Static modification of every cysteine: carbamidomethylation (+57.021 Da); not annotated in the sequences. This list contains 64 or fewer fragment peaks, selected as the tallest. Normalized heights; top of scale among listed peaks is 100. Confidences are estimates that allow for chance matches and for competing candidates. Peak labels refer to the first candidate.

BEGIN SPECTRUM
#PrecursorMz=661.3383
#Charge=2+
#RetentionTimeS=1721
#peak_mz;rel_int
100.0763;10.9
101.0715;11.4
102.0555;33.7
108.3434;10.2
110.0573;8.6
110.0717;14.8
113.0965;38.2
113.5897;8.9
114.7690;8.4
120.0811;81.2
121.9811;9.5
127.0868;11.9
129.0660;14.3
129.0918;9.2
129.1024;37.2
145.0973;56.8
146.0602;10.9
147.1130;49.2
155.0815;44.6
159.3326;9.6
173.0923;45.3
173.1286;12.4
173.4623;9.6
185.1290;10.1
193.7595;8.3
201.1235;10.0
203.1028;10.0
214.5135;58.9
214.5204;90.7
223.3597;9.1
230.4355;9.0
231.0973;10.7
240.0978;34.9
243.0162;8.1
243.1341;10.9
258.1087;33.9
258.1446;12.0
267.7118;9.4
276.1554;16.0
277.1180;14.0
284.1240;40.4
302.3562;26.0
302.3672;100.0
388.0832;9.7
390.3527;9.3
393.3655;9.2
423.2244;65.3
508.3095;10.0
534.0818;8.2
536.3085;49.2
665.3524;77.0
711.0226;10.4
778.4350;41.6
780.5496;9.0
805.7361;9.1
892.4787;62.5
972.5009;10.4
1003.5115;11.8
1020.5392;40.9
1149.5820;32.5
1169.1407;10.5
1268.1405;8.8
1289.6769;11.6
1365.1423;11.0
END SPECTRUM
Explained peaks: 147.1130 y1 +K; 276.1554 y2 +E; 423.2244 y3 +F; 536.3085 y4 +L; 665.3524 y5 +E; 778.4350 y6 +I; 892.4787 y7 +N; 1020.5392 y8 +Q; 1149.5820 y9 +E; 173.0923 b2 +AT; 129.1024 y1-H2O; 258.1446 y2-H2O; 1003.5115 y8-NH3; 155.0815 b2-H2O; 284.1240 b3-H2O; 145.0973 a2; 203.1028 TE-CO internal; 231.0973 TE internal; 240.0978 EQ-H2O internal; 243.1341 IE internal; 258.1087 EQ internal; 277.1180 FE internal; 101.0715 imm. Q; 102.0555 imm. E; 120.0811 imm. F
Proposed peptide: ATEQNIELFEK
Reliability: 99%
Runners-up: -
Elemental formula: C58H92N14O21
Precursor mass error: +4.5 ppm
Share of listed intensity explained: 59%
Cleavages seen: 9 of 10
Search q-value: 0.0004
Protein match: Large ribosomal subunit protein bL9 (rplI, Q5ZV51)
Protein positions: 39-49
Species: Legionella pneumophila
Residues the ladder does not order: A1-T2

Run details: Organism of origin: Legionella pneumophila. enzyme=trypsin. MS instrument: Q Exactive | fragmentation: HCD.